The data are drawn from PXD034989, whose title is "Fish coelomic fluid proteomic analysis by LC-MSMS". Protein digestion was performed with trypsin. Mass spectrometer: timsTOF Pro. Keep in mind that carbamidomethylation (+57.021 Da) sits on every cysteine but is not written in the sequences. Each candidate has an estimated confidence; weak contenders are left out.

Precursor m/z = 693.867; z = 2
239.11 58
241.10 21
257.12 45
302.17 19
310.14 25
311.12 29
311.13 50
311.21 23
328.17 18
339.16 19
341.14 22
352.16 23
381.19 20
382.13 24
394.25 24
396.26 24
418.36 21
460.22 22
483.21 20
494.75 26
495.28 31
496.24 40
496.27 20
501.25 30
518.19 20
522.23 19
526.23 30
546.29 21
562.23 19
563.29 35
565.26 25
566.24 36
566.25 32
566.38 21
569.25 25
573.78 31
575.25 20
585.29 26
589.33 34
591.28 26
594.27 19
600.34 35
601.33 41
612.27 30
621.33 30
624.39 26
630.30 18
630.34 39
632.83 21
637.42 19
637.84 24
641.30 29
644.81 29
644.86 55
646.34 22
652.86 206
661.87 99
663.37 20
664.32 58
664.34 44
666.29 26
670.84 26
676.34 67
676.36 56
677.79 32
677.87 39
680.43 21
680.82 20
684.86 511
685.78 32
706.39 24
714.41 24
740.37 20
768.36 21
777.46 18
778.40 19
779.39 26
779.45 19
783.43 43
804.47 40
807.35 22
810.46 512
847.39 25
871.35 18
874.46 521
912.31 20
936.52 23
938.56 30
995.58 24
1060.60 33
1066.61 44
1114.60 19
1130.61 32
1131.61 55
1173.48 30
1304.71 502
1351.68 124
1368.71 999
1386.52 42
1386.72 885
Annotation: {"b2-H2O": 239.11, "b2": 257.12, "b3-NH3": 311.13, "int. GKPL": 396.26, "b5-H2O": 495.28, "b9-NH3^2+": 496.27, "y4-CH4SO": 501.25, "y4": 565.26, "y11-NH3^2+": 621.33, "precursor-CH4SO^2+": 661.87, "y5": 664.32, "precursor-H2O^2+": 684.86, "b7-NH3": 706.39, "b8-H2O": 804.47, "y7-CH4SO": 810.46, "y7": 874.46, "y8-CH4SO": 938.56, "y10-CH4SO": 1066.61, "y10": 1130.61, "precursor": 1386.72}
Best match: QQAGKPLVWM[Oxidation]GR
Confidence in the match: fairly confident
Modified residues: oxidation on M10
Theoretical neutral mass: 1385.7238 Da
Explained intensity: 44%
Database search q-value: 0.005
Precursor neutral mass: 1385.719 Da